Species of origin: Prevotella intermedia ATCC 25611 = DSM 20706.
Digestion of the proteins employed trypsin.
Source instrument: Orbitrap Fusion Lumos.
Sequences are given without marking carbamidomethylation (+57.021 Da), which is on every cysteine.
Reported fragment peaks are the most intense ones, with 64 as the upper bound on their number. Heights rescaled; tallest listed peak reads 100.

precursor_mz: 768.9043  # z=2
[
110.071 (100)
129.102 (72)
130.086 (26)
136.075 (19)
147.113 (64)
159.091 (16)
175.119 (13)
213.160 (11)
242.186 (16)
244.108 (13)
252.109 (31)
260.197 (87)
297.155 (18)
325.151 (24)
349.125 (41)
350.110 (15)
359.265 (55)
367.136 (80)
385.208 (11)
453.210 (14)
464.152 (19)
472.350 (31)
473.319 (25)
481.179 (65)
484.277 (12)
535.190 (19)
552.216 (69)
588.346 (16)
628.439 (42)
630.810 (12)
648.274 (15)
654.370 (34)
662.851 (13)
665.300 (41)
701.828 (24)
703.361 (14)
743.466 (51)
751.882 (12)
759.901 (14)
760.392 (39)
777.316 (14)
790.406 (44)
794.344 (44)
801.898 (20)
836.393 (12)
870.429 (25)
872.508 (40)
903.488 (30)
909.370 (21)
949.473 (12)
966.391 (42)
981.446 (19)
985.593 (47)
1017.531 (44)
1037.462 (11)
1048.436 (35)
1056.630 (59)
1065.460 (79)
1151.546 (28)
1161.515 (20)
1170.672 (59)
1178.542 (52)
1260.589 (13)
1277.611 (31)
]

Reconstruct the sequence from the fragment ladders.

The precursor's neutral mass is 1535.794 Da, given m/z 768.9043 and charge 2+.

y series (read from the C-terminus; start 19.018, water plus a proton):
y1 147.113: +128.095 = K
y2 260.197: +113.084 = L/I
y3 359.265: +99.068 = V
y4 472.350: +113.085 = L/I
y 628.439: +156.089 = perhaps R, or G + V (order unknown)
y 743.466: +115.027 = a gap consistent with D
y 872.508: +129.042 = E
y 985.593: +113.085 = L/I
y 1056.630: +71.037 = A
y 1170.672: +114.042 = N
Step from the last y ion to MH+: 366.13 = a gap (residues unknown)

From the N-terminus, the b series, with one proton (1.007) as its origin:
b 367.136: +366.129 = a gap (residues unknown)
b 481.179: +114.043 = N
b 552.216: +71.037 = A
b 665.300: +113.084 = L/I
b 794.344: +129.044 = E
b 909.370: +115.026 = a gap consistent with D
b 966.391: +57.021 = G
b 1065.460: +99.069 = V
b 1178.542: +113.082 = L/I
b 1277.611: +99.069 = V
MH+ less water exceeds the last b ion by 241.18, corresponding to perhaps K + L/I (order unknown)

The steps fix {366.129}NALE{115.026}GVLVLK, where a mass stands for residues that they leave open. Each L may be isoleucine.

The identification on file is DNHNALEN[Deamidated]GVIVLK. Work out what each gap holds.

Gap 366.129 -> DNH (366.129)
Gap 115.026 -> N[Deamidated] (115.027)
Peptide mass: 1535.794 Da (calculated).

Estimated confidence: 0.99
Fragment annotation: immonium H (110.071); y1-H2O (129.102); y1-NH3 (130.086); y1 (147.113); int(VI) (213.160); y2-H2O (242.186); int(NH) (252.109); y2 (260.197); b3-H2O (349.125); b3-NH3 (350.110); y3 (359.265); b3 (367.136); int(N[Deamidated]GVI) (385.208); b4-NH3 (464.152); y4 (472.350); b4 (481.179); b5-NH3 (535.190); b5 (552.216); y6 (628.439); b6-NH3 (648.274); y12++ (654.370); b6 (665.300); y7 (743.466); prec-H2O++ (759.901); prec-NH3++ (760.392); b7-NH3 (777.316); b7 (794.344); y8 (872.508); b8 (909.370); b9 (966.391); y9 (985.593); a10 (1037.462); b10-NH3 (1048.436); y10 (1056.630); b10 (1065.460); b11-NH3 (1161.515); y11 (1170.672); b11 (1178.542); b12-NH3 (1260.589); b12 (1277.611)